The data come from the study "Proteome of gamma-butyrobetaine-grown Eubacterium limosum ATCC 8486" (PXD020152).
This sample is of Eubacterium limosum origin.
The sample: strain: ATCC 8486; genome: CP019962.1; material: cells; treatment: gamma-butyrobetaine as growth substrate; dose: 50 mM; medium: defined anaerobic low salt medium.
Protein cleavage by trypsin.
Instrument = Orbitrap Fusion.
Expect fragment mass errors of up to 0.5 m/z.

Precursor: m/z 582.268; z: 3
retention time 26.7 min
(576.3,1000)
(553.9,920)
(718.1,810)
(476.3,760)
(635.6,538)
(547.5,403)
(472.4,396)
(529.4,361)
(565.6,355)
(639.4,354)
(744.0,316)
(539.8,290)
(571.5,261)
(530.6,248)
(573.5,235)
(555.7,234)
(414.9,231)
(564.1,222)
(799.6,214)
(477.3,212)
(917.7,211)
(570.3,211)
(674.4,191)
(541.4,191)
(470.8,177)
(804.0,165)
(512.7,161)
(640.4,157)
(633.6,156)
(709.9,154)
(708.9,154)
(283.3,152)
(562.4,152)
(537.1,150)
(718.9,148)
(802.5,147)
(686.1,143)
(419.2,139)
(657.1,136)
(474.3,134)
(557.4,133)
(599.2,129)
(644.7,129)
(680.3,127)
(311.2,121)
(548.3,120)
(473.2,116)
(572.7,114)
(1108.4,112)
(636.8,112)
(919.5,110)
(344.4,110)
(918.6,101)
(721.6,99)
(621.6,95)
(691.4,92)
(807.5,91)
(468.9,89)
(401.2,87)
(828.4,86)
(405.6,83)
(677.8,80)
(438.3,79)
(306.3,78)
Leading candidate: FYSHHGVDYYGIMR
Match confidence: very high
Mods: none
Elemental formula: C81H109N21O21S
Cleavages seen: 9 of 13
Residues the ladder does not order: H4-V7, M13-R14
Ion assignments:
y2	306.3
b2	311.2
b7++	414.9
y3	419.2
b8++	472.4
y4	476.3
y4 13C	477.3
b9++	553.9
parent-H2O+++	576.3
b10++	635.6
y5	639.4
y5 13C	640.4
y11++	674.4
y12++	718.1
y13++	799.6
y6	802.5
b7	828.4
y7	917.7
y7 13C	918.6